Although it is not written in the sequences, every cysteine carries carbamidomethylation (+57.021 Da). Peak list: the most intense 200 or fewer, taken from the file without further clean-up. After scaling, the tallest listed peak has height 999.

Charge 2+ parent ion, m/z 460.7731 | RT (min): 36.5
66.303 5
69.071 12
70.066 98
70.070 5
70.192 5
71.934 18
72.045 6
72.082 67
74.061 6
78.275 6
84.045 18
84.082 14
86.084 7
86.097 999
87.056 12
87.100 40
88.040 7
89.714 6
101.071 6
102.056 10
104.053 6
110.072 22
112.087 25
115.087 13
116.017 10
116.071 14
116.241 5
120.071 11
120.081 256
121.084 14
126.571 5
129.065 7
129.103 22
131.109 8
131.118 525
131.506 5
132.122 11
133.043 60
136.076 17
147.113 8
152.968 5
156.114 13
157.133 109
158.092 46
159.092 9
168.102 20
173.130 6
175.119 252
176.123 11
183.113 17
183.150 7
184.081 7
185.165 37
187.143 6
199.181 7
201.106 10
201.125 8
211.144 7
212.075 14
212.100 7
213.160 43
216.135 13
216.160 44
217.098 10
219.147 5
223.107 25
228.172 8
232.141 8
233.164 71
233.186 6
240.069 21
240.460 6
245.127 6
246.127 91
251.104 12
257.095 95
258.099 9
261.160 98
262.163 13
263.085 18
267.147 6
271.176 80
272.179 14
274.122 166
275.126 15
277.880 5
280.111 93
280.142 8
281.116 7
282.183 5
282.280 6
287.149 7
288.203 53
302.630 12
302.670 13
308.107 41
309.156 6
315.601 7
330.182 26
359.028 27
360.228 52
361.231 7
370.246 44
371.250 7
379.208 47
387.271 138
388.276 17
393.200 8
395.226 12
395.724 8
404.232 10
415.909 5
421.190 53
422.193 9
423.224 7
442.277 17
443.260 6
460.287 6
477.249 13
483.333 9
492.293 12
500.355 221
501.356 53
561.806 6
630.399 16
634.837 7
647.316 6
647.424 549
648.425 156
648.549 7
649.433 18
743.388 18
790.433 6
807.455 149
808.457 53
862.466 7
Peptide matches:
1. LCFIVLR, probability 99%
Formula: C43H73N11O9S
Calculated mass: 919.5313 Da
Bonds covered: 6 of 6
Protein: Aspartate--tRNA ligase, cytoplasmic (EmuJ_000777100, A0A068YAA8)
Position in protein: 89-95
Organism: Echinococcus multilocularis
Neutral mass: 919.532 Da
Residues the ladder does not order: none
Peak labels:
| m/z | ion |
|---|---|
| 72.082 | immonium V |
| 86.097 | immonium L/I |
| 87.100 | immonium L/I isotope |
| 112.087 | immonium R-NH3 |
| 120.081 | immonium F |
| 121.084 | immonium F isotope |
| 133.043 | immonium C(cam) |
| 158.092 | y1-NH3 |
| 175.119 | y1 |
| 176.123 | y1 isotope |
| 185.165 | int(IV-CO) |
| 213.160 | int(IV) |
| 233.164 | int(FI-CO) |
| 246.127 | a2 |
| 261.160 | int(FI) |
| 262.163 | int(FI) isotope |
| 271.176 | y2-NH3 |
| 272.179 | y2-NH3 isotope |
| 274.122 | b2 |
| 275.126 | b2 isotope |
| 280.111 | int(CF-CO) |
| 281.116 | int(CF-CO) isotope |
| 288.203 | y2 |
| 308.107 | int(CF) |
| 360.228 | int(FIV) |
| 361.231 | int(FIV) isotope |
| 370.246 | y3-NH3 |
| 371.250 | y3-NH3 isotope |
| 387.271 | y3 |
| 388.276 | y3 isotope |
| 404.232 | y6 2+ |
| 421.190 | b3 |
| 422.193 | b3 isotope |
| 483.333 | y4-NH3 |
| 500.355 | y4 |
| 501.356 | y4 isotope |
| 630.399 | y5-NH3 |
| 647.424 | y5 |
| 648.425 | y5 isotope |
| 649.433 | y5 2nd isotope |
| 790.433 | y6-NH3 |
| 807.455 | y6 |
| 808.457 | y6 isotope |

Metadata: The sample was sourced from Echinococcus multilocularis. The sample: material: metacestode vesicle tissue; method: nanoLC C18, Q Exactive, data-dependent label-free. Peptides were generated by digestion with trypsin. Fragment ions were generated by HCD.